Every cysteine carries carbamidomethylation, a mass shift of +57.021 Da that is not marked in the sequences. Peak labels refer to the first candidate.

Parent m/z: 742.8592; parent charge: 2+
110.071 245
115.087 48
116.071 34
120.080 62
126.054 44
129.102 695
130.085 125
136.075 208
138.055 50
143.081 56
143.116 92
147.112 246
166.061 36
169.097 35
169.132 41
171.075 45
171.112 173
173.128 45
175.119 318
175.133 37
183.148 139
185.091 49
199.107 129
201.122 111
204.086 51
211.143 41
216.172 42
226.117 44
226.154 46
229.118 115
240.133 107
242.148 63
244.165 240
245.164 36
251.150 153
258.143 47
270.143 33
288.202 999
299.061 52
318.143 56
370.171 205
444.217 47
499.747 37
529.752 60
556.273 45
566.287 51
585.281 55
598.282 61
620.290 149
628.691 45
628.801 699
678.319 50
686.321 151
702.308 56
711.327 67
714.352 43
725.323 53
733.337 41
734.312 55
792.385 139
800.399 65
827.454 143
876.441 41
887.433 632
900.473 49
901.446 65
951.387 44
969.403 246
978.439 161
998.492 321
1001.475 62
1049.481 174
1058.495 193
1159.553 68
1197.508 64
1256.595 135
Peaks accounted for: [(175.119, "y1 +R"), (288.202, "y2 +I"), (566.287, "y4 +YD"), (887.433, "y7 +PSH"), (444.217, "y7++"), (1001.475, "y8 +N"), (1058.495, "y9 +G"), (529.752, "y9++"), (1159.553, "y10 +T"), (1256.595, "y11 +P"), (628.801, "y11++"), (686.321, "y12++ +D"), (229.118, "b2 +ID"), (598.282, "b6"), (1197.508, "b11"), (620.290, "y11-NH3++"), (201.122, "a2"), (171.112, "int. PT-CO"), (185.091, "int. PS"), (199.107, "int. PT"), (370.171, "int. PTGN"), (110.071, "imm. H"), (136.075, "imm. Y")]
Ranking:
* IDPTGNPSHYDIR [0.99]
Modified residues: none | Error: -1.2 ppm | Share of listed intensity explained: 50% | Bond coverage: 9 of 12 | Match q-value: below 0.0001 | Protein: mitogen-activated protein kinase kinase (100120952, A0A7M7QY60) | Taxon: Nasonia vitripennis | Observed mass: 1483.704 Da | Residues the ladder does not order: P7-H9, Y10-D11

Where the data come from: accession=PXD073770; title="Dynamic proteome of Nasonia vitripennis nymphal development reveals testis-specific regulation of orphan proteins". The sample was prepared from Nasonia vitripennis. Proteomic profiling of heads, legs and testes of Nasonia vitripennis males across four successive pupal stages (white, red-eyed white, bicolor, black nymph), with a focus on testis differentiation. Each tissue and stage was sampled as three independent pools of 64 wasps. Proteolysis was carried out with trypsin. Spectra were acquired on Q Exactive HF.